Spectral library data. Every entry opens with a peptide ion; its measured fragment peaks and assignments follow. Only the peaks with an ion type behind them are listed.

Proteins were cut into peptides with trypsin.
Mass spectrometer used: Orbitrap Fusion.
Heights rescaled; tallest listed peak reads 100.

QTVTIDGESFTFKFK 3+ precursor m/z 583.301
147.112 (10.9) [y1+]
173.128 (15.6) [int TV-CO]
187.144 (43.6) [int TI-CO]
201.123 (12.1) [int TV]
212.103 (12.4) [b2-H2O+]
213.086 (9.2) [b2-NH3+]
215.139 (12.2) [int TI]
230.112 (11.8) [b2+]
276.171 (8.8) [y2-H2O+]
294.181 (15.2) [y2+]
302.098 (13.3) [int DGE]
311.170 (9.9) [b3-H2O+]
412.219 (19.3) [b4-H2O+]
413.204 (28.5) [b4-NH3+]
422.275 (9.7) [y3+]
452.749 (11.8) [y7++]
525.303 (17.2) [b5-H2O+]
545.782 (13.3) [y9++]
569.344 (22.4) [y4+]
577.299 (36.0) [precursor-H2O+++]
577.633 (57.4) [precursor-NH3+++]
594.289 (16.6) [y10-H2O++]
594.790 (19.2) [y10-NH3++]
603.297 (100.0) [y10++]
640.326 (10.4) [b6-H2O+]
650.831 (8.0) [y11-H2O++]
659.839 (37.8) [y11++]
670.392 (46.2) [y5+]
697.344 (14.9) [b7-H2O+]
710.364 (24.1) [y12++]
710.865 (31.6) [y12++ isotope]
759.897 (12.2) [y13++]
817.455 (19.5) [y6+]
826.403 (16.0) [b8-H2O+]
904.493 (33.2) [y7+]
913.428 (10.2) [b9-H2O+]
1090.539 (10.6) [y9+]
1205.580 (42.9) [y10+]
Estimated confidence: almost certain, 99%